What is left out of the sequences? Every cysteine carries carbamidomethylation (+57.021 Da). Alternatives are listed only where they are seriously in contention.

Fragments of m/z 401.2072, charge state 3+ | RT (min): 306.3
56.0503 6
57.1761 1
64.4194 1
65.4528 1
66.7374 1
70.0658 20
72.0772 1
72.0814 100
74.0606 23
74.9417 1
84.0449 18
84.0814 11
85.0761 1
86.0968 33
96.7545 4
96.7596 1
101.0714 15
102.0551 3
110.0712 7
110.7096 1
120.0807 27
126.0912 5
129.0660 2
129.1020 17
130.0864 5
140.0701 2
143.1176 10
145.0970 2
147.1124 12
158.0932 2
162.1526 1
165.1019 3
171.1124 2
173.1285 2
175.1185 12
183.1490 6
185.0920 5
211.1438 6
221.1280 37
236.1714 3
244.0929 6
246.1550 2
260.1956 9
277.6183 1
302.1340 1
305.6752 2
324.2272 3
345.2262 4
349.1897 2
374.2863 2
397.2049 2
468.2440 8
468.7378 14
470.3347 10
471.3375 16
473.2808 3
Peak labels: immonium V = 72.0814, a2 = 221.1280, immonium F = 120.0807, a1 = 74.0606, immonium Q-17 = 84.0449, immonium Q = 101.0714, y8-17^2+ = 468.7378, y1 = 175.1185, int VA-28 = 143.1176, y8-18^2+ = 468.2440, immonium H = 110.0712, y3 = 345.2262, y4 = 473.2808, y6^2+ = 349.1897, y2 = 246.1550, y1-17 = 158.0932, int VA = 171.1124, y5^2+ = 305.6752
Rank 1: TFQQSHQVAR
Confidence: almost certain
Mods: none
Elemental formula: C51H80N18O16
Calculated monoisotopic mass: 1200.6000 Da
Intensity explained: 58%
Backbone bonds with an ion: 6 of 9
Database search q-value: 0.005
Source protein: Uncharacterized protein (TRIADDRAFT_60571, B3S8K5)
Location: 682-691
Observed mass: 1200.600 Da

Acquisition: Derived from Trichoplax sp. H2. Sample conditions: material: whole animals. The protease here was trypsin. The instrument in this experiment was Q Exactive; ions were fragmented by HCD.